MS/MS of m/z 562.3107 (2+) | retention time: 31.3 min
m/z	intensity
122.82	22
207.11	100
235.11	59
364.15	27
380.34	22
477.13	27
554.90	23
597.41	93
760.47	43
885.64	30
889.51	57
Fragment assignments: 207.11: a(2), 235.11: b(2), 364.15: b(3), 597.41: y(5), 760.47: y(6), 889.51: y(7)
Best hit: SFEYPVILR
Estimated confidence: fairly high
Other possibilities: none found
Modifications: none; Calculated monoisotopic mass: 1122.6073 Da; Backbone bonds with an ion: 3 of 8; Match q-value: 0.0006; Taxon: Eubacterium maltosivorans; Observed mass: 1122.607 Da; Order not fixed by the main ion series: S1-F2, P5-R9

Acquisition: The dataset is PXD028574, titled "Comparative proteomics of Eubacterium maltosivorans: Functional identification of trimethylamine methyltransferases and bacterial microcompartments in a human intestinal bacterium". The material is from Eubacterium maltosivorans. Conditions of this sample: material: cells; medium: basal medium with 2.5 g/L peptone and 2.5 g/L yeast extract; treatment: carnitine; dose: 20 mM; time: late exponential phase. The protease here was trypsin. These are HCD spectra acquired on Orbitrap Exploris 480.